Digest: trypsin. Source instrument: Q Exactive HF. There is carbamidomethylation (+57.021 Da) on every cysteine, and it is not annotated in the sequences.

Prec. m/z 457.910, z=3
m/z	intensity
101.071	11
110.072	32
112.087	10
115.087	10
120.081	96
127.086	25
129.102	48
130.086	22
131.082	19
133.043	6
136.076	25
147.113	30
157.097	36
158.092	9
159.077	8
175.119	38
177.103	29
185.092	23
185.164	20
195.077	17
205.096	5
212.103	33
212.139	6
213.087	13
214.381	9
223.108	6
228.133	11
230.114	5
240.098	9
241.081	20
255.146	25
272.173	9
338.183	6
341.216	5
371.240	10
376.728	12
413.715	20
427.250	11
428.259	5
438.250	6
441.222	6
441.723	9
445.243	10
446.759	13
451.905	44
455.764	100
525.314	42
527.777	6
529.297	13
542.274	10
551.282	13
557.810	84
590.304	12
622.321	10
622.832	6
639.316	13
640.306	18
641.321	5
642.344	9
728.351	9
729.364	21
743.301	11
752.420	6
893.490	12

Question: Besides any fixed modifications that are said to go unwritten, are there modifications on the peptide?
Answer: Modifications to report: none.

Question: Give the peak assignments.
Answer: 175.119 [y1 +R], 272.173 [y2 +P], 371.240 [y3 +V], 428.259 [y4 +G], 525.314 [y5 +P], 341.216 [y6^2+ +R], 376.728 [y7^2+ +A], 427.250 [y8^2+ +T], 455.764 [y9^2+ +G], 529.297 [y10^2+ +F], 557.810 [y11^2+ +G], 622.321 [y12^2+ +E], 158.092 [y1-NH3], 255.146 [y2-NH3], 893.490 [y9-NH3], 446.759 [y9-H2O^2+], 240.098 [b2-H2O], 241.081 [b2-NH3], 542.274 [b11-NH3^2+], 590.304 [b12-H2O^2+], 101.071 [a1], 230.114 [a2], 451.905 [parent-H2O^3+], 129.102 [internal GV-CO], 131.082 [internal GT-CO], 157.097 [internal GV], 159.077 [internal GT], 177.103 [internal GF-CO], 205.096 [internal GF], 112.087 [R-NH3 immonium], 120.081 [F immonium]

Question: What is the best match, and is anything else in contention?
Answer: QEGFGTARPGVPR
Probability: 0.99
Other contenders: nothing close

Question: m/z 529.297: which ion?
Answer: The peak at m/z 529.297 belongs to y10^2+, i.e. the last 10 residues (FGTARPGVPR), charge 2+.